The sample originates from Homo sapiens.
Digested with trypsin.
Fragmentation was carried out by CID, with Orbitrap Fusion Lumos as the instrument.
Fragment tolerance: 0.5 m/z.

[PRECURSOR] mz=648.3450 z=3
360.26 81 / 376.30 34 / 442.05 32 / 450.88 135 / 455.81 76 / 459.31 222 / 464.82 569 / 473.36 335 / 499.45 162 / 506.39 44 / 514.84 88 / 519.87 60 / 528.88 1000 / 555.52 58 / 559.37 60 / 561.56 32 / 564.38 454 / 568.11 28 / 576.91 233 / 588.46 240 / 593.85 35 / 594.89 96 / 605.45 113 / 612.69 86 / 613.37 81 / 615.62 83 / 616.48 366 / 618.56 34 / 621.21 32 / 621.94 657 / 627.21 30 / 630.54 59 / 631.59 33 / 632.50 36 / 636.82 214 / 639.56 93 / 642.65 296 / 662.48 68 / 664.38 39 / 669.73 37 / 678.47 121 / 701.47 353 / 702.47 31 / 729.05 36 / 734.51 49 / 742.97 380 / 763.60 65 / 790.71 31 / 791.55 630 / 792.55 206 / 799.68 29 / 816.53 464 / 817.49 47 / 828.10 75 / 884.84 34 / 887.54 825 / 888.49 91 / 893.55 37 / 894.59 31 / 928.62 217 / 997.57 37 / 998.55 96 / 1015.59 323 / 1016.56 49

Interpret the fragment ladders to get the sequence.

The precursor has m/z 648.3450 and charge 3+, which gives a neutral mass of 1942.013 Da.

y ladder (C-terminus first), start = water + proton (19.018):
y? 360.26: +341.24 = a stretch of undetermined residues
y? 459.31: +99.05 = V
y? 588.46: +129.15 = E
y? 701.47: +113.01 = L/I
y? 816.53: +115.06 = D
y? 887.54: +71.01 = A
y? 1015.59: +128.05 = Q
Last y -> MH+ (whole peptide): 927.43 = a stretch of undetermined residues

Take a proton (1.007) as the start and read the b series from the N-terminus:
b2 506.39: +505.38 = a gap that could be E + F, or E + M(+15.99), or L/I + Y, after taking off the terminal +229.16
b3 605.45: +99.06 = V
b4 662.48: +57.03 = G
b5 791.55: +129.07 = E
b6 928.62: +137.07 = H

Sequence with mass gaps: <505.38>VGEHQADLEV<341.24>. Any L could be I.

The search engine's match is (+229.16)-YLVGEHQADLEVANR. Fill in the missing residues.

505.38: (+229.16)-YL, 505.310 by calculation
341.24: ANR, 341.181 by calculation
Whole peptide: calculated 1942.011 Da, measured 1942.013.

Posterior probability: 99%
Interpreted peaks: 360.26 -> y3, 459.31 -> y4, 464.82 -> b6^2, 499.45 -> y9-H2O^2, 506.39 -> b2, 528.88 -> b7^2, 564.38 -> b8^2, 576.91 -> y10^2, 588.46 -> y5, 605.45 -> b3, 621.94 -> b9^2, 642.65 -> precursor-H2O^3, 662.48 -> b4, 678.47 -> b10^2, 701.47 -> y6, 702.47 -> y6 13C, 742.97 -> b11^2, 791.55 -> b5, 816.53 -> y7, 817.49 -> y7 13C, 828.10 -> b13^2, 887.54 -> y8, 888.49 -> y8 13C, 928.62 -> b6, 997.57 -> y9-H2O, 998.55 -> y9-NH3, 1015.59 -> y9, 1016.56 -> y9 13C